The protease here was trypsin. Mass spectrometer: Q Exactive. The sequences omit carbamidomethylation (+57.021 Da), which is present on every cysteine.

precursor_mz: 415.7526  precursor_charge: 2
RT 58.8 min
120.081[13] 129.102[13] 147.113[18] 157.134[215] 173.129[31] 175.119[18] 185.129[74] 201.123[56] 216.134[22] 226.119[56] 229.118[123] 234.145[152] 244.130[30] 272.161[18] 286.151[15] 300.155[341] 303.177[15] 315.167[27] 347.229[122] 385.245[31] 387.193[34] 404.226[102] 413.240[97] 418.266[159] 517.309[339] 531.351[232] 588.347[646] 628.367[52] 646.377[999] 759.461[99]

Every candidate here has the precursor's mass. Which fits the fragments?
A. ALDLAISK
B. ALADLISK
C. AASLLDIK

Answer: A
The number of matched b and y ions is 10 for A, 6 for B and 2 for C.

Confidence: 99%
Peak identities:
| m/z | ion |
|---|---|
| 646.377 | y6 |
| 300.155 | b3 |
| 531.351 | y5 |
| 157.134 | a2 |
| 418.266 | y4 |
| 234.145 | y2 |
| 229.118 | LD internal |
| 347.229 | y3 |
| 759.461 | y7 |
| 413.240 | b4 |
| 185.129 | b2 |
| 201.123 | y4-NH3^2 |
| 628.367 | y6-H2O |
| 385.245 | a4 |
| 216.134 | y2-H2O |
| 147.113 | y1 |
| 272.161 | a3 |
| 129.102 | y1-H2O |